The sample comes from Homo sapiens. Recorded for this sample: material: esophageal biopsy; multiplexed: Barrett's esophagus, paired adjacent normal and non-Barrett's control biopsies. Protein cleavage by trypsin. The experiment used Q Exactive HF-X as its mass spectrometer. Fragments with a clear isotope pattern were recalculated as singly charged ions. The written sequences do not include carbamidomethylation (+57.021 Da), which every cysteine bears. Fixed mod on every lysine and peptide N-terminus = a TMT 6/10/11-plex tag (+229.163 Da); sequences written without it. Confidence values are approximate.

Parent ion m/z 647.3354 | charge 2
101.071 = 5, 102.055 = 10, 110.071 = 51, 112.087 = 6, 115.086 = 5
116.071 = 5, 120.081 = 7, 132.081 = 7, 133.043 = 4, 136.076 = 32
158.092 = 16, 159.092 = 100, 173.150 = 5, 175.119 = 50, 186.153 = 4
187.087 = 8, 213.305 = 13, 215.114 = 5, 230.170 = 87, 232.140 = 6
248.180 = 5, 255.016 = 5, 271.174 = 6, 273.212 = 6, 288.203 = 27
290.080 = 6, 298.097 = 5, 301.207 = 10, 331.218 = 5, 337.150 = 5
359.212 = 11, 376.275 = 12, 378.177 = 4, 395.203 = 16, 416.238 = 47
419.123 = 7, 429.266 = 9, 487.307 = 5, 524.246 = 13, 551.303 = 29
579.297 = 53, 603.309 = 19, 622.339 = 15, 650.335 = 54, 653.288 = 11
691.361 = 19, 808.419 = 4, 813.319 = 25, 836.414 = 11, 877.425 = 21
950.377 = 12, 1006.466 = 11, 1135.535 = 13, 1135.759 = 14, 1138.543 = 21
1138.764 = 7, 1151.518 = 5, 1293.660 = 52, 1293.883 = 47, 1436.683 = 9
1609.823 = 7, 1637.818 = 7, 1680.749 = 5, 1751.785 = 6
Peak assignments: 175.119 is y1, 288.203 is y2, 603.309 is y5, 301.207 is b1, 429.266 is b2, 691.361 is b4, 877.425 is b6, 1006.466 is b7, 158.092 is y1-NH3, 271.174 is y2-NH3, 273.212 is a1, 1293.660 is prec, 101.071 is imm(Q), 102.055 is imm(E), 112.087 is imm(R-NH3), 120.081 is imm(F), 230.170 is cleaved tag
Candidate sequences:
1) AQFDADELR [firm, 99%]
Modifications: only the fixed ones
Protein match: Annexin A1 (ANXA1, P04083)
Cleavage: one end was not made by the enzyme
Order not shown by the fragments: F3-D4, A5-D6